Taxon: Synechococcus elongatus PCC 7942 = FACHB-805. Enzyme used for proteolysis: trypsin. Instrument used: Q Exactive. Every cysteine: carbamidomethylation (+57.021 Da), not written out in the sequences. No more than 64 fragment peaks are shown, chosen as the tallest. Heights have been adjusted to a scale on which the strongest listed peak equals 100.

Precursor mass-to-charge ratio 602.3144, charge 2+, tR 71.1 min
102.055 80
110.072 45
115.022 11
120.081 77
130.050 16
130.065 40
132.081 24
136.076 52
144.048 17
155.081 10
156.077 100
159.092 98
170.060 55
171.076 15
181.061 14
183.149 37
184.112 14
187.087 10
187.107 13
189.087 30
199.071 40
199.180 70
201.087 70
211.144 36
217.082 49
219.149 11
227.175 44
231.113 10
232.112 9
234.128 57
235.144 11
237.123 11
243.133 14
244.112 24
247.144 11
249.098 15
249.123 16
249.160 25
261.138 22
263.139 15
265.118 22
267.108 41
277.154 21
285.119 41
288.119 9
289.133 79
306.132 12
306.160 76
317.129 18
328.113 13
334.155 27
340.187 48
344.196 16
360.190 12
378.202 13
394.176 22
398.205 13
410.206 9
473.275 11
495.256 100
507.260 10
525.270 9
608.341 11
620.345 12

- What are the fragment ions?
  immonium E 102.06, immonium H 110.07, immonium F 120.08, immonium Y 136.08, y1 156.08, immonium W 159.09, y2-H2O 267.11, y2 285.12, a2 306.16, b2 334.16, int(PLE) 340.19, y3 398.21, int(FVY) 410.21, int(VYLP) 473.28, y4 495.26, y5 608.34

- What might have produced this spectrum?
  WFVYLPLEH
Confidence in the match: near certain, 99%

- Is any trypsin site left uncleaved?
  No site was missed.